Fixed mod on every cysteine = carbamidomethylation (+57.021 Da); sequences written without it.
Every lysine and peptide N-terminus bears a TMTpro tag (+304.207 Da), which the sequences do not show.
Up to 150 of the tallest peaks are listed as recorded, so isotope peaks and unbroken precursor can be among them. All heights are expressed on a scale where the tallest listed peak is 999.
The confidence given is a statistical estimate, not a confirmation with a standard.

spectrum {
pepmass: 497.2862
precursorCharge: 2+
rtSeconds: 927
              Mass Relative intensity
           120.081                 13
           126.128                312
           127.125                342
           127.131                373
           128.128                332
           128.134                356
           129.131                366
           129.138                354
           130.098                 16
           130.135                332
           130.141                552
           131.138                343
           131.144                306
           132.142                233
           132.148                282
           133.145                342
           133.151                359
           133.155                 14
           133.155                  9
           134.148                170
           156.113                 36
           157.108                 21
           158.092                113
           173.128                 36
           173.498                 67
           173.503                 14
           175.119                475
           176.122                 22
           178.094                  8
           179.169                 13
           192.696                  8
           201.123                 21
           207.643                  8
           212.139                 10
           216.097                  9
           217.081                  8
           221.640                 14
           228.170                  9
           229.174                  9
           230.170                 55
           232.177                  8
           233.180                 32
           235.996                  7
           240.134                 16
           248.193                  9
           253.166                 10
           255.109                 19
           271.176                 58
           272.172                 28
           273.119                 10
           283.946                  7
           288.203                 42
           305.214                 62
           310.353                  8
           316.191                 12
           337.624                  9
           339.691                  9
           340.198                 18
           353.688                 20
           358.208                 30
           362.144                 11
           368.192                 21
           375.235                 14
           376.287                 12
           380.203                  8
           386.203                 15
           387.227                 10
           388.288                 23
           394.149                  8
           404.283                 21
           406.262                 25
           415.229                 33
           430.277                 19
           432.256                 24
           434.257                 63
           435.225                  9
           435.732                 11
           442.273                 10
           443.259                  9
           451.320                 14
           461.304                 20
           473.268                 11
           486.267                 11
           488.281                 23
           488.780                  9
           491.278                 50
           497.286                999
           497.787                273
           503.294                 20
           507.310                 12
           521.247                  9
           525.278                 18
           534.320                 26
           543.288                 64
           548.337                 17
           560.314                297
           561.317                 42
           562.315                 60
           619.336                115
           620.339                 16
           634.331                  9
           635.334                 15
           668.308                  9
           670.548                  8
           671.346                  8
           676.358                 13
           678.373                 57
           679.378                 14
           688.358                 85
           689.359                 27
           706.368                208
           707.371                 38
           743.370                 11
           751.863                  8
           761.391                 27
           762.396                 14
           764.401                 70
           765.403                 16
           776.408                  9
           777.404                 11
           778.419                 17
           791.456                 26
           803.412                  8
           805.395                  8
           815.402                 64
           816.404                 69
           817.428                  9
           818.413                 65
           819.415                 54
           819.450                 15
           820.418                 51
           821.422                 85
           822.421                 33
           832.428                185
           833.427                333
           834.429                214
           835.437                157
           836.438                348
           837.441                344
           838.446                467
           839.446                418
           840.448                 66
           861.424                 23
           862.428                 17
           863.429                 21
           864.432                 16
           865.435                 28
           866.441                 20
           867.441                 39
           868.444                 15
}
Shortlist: {"EGAGSLR": "almost certain, 99%"}
Elemental formula: C35[13C]7H73N11[15N]2O14
Mass error: +0.3 ppm
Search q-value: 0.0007
Species: Rattus norvegicus
Residues whose order the peaks leave open: none
Annotation:
- 126.13: reporter
- 127.13: reporter
- 127.13: reporter
- 128.13: reporter
- 128.13: reporter
- 129.13: reporter
- 129.14: reporter
- 130.14: reporter
- 130.14: reporter
- 131.14: reporter
- 131.14: reporter
- 132.14: reporter
- 132.15: reporter
- 133.15: reporter
- 133.15: reporter
- 133.16: reporter
- 133.16: reporter
- 134.15: reporter
- 157.11: y1-H2O
- 158.09: y1-NH3
- 175.12: y1
- 176.12: y1 13C
- 216.10: int(AGS)
- 271.18: y2-NH3
- 273.12: int(GAGS)
- 288.20: y2
- 305.21: tag ion
- 358.21: y3-NH3
- 375.24: y3
- 406.26: a1
- 415.23: y4-NH3
- 432.26: y4
- 434.26: b1
- 473.27: b2-H2O
- 486.27: y5-NH3
- 488.28: precursor-H2O++
- 488.78: precursor-H2O++ 13C
- 491.28: b2
- 497.29: precursor++
- 497.79: precursor++ 13C
- 503.29: y5
- 534.32: a3
- 543.29: y6-NH3
- 560.31: y6
- 561.32: y6 13C
- 562.32: b3
- 619.34: b4
- 620.34: b4 13C
- 678.37: a5
- 679.38: a5 13C
- 688.36: b5-H2O
- 689.36: b5-H2O 13C
- 706.37: b5
- 707.37: b5 13C
- 791.46: a6
- 819.45: b6

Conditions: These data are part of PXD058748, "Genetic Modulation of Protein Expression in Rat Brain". The sample was prepared from Rattus norvegicus. The sample: material: whole brain. The proteins were cleaved with trypsin. The fragmentation method was HCD, and the measurements were made on Orbitrap Fusion.